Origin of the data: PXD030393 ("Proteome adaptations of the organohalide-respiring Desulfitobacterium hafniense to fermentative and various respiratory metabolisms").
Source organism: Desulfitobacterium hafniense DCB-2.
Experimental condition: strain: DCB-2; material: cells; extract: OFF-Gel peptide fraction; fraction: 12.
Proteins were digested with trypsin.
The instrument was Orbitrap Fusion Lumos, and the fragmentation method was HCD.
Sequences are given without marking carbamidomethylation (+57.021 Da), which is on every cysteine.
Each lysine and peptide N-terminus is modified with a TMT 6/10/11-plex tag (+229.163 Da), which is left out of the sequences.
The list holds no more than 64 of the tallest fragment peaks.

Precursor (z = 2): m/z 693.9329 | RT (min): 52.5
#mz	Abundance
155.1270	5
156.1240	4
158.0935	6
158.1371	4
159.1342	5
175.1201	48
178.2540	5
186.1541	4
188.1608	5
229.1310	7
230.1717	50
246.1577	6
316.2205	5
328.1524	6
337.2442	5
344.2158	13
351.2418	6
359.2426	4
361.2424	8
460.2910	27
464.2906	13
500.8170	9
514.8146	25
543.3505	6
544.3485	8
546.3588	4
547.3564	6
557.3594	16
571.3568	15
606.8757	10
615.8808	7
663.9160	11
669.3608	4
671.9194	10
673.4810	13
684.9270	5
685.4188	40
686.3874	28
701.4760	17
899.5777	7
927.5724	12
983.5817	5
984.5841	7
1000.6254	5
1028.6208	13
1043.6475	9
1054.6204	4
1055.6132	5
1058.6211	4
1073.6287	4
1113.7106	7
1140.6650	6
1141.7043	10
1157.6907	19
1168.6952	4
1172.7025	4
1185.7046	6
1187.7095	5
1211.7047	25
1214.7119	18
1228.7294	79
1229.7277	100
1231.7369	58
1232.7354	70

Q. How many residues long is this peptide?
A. A total of 8 residues.

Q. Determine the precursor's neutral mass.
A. Evaluating 2 × (m/z − 1.00728) gives 1385.851 Da.

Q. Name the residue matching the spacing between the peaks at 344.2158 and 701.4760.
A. gap=357.2602; residue=lysine (K) with a TMT 6/10/11-plex tag; residue mass=357.2579

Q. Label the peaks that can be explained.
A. y1 = 175.1201, y2 = 246.1577, y3 = 359.2426, y4 = 460.2910, y6 = 686.3874, y7 = 1043.6475, b1 = 344.2158, b2 = 701.4760, b4 = 927.5724, b4++ = 464.2906, b5 = 1028.6208, b5++ = 514.8146, b6 = 1141.7043, b6++ = 571.3568, b7++ = 606.8757, y1-NH3 = 158.0935, y2-NH3 = 229.1310, y6-NH3 = 669.3608, a1 = 316.2205, a2 = 673.4810, a4 = 899.5777, a5 = 1000.6254, a6 = 1113.7106, precursor-H2O++ = 684.9270, precursor-NH3++ = 685.4188, internal-PET = 328.1524, whole tag = 230.1717

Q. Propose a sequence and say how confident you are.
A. NKPETIAR
Estimated confidence: very high

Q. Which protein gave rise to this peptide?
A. Transcriptional regulator, GntR family (Dhaf_4635, B8FXN5), residues 110 to 117.

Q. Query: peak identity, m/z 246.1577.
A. That peak, m/z 246.1577, is y2: the last 2 residues (AR), charge 1+.